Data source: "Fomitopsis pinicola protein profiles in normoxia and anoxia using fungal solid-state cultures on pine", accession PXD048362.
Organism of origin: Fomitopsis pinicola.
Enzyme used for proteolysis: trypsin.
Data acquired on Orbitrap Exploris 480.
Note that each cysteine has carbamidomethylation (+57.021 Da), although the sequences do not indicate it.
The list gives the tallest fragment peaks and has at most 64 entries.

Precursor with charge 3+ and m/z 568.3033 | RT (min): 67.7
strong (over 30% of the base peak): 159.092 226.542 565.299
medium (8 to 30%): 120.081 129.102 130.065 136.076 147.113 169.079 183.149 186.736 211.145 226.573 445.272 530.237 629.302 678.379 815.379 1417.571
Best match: YSHAAVWPLLPGYTK (strong)
Chemical formula: C83H119N19O20
Calculated monoisotopic mass: 1701.8879 Da
Bond coverage: 6 of 14
Protein match: Metalloprotease (FOMPIDRAFT_159018, S8FVW8)
Observed mass: 1701.888 Da
Order not shown by the fragments: Y1-A5, P8-L9, P11-T14
What each peak is: 129.102 -> y1-18 | 136.076 -> immonium Y | 147.113 -> y1 | 159.092 -> immonium W | 183.149 -> PL-28 internal | 211.145 -> PL internal | 530.237 -> b5 | 565.299 -> y5 | 629.302 -> b6 | 678.379 -> y6 | 815.379 -> b7